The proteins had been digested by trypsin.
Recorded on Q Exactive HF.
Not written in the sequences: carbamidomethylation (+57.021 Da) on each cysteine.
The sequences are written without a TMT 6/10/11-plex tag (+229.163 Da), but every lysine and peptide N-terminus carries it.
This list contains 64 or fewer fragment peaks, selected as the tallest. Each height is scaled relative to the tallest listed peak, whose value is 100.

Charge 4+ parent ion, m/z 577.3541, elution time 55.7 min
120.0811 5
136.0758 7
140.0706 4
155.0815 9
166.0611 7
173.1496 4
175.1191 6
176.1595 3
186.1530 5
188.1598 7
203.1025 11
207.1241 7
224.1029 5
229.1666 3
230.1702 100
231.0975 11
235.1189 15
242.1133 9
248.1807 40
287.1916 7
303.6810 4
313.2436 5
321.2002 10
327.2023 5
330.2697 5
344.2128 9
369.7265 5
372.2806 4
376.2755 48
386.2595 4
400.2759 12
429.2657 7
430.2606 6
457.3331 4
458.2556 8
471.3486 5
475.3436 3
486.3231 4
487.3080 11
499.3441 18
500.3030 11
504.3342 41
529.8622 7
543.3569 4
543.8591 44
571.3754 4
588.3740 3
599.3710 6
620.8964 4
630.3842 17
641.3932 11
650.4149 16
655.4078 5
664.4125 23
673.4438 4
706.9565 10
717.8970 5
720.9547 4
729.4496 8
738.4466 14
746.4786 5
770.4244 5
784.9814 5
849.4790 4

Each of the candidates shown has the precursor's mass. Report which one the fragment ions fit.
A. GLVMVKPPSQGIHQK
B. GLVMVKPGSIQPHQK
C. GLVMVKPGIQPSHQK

B

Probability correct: 99%
Fragment ions:
155.08	int PG
207.12	int PH-CO
224.10	int PGS-H2O
230.17	cleaved tag
235.12	int PH
242.11	int PGS
287.19	b1+
321.20	y3++
327.20	y6+++
369.73	y4++
372.28	a2+
376.28	y1+
400.28	b2+
457.33	int VK
471.35	a3+
486.32	y2-H2O+
487.31	y2-NH3+
499.34	b3+
504.33	y2+
543.86	b6++
588.37	int MVK
599.37	int KPGS
620.90	b8++
630.38	b4+
641.39	y3+
655.41	b9-H2O++
664.41	b9++
720.95	b10++
729.45	b5+
738.45	y4+
784.98	b11++
849.48	y5-NH3+